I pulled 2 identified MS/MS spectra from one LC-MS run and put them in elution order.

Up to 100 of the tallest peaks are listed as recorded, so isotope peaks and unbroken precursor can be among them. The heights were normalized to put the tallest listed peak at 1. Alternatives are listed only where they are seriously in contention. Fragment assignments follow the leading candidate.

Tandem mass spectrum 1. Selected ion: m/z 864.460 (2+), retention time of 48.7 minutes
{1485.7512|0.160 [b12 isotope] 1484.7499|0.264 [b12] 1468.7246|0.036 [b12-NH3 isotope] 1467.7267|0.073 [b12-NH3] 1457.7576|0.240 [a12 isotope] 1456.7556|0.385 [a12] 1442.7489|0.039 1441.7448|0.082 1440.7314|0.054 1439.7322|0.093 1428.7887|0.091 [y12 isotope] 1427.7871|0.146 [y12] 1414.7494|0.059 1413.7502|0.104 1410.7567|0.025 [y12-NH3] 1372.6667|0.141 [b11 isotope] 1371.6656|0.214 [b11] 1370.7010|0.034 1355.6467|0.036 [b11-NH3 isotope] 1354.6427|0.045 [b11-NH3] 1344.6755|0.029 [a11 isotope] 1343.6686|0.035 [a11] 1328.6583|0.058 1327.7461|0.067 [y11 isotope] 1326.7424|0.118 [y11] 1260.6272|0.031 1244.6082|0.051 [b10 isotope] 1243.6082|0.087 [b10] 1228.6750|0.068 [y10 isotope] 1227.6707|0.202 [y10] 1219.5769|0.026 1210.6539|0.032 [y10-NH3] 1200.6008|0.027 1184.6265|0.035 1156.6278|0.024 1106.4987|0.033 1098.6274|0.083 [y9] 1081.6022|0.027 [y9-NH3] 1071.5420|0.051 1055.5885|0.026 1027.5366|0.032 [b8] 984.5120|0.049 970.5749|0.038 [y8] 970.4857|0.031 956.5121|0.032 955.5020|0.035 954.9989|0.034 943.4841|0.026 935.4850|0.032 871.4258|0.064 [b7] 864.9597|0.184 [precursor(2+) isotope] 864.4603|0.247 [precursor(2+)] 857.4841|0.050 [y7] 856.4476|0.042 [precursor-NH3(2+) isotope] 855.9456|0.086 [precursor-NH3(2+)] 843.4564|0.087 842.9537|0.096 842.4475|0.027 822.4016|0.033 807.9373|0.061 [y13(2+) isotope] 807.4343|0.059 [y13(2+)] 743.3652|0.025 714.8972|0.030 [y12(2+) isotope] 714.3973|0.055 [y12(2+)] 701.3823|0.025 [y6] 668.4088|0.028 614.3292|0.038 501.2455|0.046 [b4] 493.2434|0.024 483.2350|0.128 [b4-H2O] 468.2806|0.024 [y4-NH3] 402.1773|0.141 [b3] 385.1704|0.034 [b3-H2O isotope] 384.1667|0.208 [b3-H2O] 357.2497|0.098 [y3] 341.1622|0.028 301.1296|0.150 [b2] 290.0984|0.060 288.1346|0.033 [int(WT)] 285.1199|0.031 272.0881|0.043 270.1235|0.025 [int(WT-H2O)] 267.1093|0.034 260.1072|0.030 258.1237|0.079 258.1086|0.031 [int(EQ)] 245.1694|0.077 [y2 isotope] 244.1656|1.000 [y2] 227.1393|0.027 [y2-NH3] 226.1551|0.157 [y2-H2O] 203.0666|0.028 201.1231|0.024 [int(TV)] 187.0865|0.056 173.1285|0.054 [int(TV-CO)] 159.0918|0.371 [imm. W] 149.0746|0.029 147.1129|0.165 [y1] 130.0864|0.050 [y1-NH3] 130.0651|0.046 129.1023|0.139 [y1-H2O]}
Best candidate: (carb)-AWTVEQLRSEQLPK, near certain, 99%

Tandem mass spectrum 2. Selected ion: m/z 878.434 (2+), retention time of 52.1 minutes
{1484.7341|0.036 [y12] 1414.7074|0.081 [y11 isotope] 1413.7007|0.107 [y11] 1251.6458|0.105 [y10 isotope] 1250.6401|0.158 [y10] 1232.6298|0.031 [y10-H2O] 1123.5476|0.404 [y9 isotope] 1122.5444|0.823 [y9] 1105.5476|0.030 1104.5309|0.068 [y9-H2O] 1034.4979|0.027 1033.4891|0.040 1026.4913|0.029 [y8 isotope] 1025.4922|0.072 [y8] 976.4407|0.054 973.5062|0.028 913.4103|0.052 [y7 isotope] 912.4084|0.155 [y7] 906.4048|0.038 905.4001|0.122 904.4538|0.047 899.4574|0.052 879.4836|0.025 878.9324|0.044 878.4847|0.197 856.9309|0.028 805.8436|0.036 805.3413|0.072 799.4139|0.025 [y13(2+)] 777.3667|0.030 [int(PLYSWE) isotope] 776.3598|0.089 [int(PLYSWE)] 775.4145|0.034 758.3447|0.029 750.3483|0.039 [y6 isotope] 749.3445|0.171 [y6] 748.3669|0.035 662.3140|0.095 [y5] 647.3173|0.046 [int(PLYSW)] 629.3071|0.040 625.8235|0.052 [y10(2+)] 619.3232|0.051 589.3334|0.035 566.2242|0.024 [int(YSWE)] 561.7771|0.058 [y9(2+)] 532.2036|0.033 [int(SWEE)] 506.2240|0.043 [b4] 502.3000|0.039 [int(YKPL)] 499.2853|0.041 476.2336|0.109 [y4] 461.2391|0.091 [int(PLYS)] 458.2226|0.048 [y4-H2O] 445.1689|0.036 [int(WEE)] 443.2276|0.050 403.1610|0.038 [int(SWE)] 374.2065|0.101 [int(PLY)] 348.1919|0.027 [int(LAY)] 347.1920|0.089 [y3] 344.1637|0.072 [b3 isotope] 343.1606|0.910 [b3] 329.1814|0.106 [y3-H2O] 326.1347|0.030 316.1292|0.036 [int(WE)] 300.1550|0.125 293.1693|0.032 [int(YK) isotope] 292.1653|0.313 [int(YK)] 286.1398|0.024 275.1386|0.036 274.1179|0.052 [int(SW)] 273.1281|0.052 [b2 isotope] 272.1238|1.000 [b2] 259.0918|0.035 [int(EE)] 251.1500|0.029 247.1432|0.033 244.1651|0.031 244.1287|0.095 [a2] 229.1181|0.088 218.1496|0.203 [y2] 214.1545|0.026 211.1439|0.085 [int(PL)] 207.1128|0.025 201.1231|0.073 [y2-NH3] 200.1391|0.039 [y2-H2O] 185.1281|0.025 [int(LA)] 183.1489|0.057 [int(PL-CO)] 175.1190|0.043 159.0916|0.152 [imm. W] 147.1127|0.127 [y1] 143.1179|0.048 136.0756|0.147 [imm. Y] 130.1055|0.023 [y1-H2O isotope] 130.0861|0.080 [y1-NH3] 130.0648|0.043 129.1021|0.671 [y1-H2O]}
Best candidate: (carb)-DLAYKPLYSWEEAK, near certain, 99%

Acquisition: The sample was sourced from Homo sapiens. A draft map of the human proteome built by deep proteomic profiling of 30 histologically normal human samples: 17 adult tissues, 7 fetal tissues and 6 purified primary blood cell types. Each sample was fractionated at protein level (SDS-PAGE gel) or peptide level (basic reversed-phase), and each fraction was analysed by high-resolution LC-MS/MS on two Orbitrap instruments. Sample conditions: clinical group: histologically normal; time: fetal; material: testis; extract: basic reversed-phase peptide fractionation; method: basic reversed-phase fractionation, LTQ Orbitrap Elite; fraction: 05. Protease used: trypsin. The technique used to fragment the peptides was HCD.